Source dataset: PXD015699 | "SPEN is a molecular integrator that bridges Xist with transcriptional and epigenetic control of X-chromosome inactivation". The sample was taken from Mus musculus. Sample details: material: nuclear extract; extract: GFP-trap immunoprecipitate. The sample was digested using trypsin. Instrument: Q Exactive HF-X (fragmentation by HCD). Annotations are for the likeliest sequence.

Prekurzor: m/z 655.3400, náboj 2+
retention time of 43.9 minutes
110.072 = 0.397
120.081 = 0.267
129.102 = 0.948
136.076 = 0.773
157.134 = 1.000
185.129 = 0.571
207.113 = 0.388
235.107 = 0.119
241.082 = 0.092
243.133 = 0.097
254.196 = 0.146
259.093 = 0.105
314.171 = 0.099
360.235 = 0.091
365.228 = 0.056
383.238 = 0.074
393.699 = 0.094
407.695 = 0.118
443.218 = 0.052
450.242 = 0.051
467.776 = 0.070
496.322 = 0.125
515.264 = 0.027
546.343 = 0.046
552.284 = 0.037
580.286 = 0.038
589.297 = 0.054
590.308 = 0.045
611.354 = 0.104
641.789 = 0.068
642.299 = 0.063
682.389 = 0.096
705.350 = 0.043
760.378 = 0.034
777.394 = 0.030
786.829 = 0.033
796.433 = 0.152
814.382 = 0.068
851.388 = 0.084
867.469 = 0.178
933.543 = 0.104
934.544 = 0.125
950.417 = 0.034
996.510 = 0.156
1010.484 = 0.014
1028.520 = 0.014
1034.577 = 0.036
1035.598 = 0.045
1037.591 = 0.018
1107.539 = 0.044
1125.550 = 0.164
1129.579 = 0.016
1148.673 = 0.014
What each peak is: 867.469 y7, 996.510 y8 +E, 1125.550 y9 +E, 185.129 b2 +AL, 314.171 b3 +E, 443.218 b4 +E, 1107.539 y9-H2O, 157.134 a2, 136.076 Y immonium
Sequences that fit: {"ALEEKYGEKSR": "90%"}
Elemental formula: C56H92N16O20
Calculated monoisotopic mass: 1308.6674 Da
Explained intensity: 39%
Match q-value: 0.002
From protein: Ciliary microtubule inner protein 4 (Cimip4, Q9D9J2)
Precursor neutral mass: 1308.665 Da
Order not shown by the fragments: A1-L2, K5-R11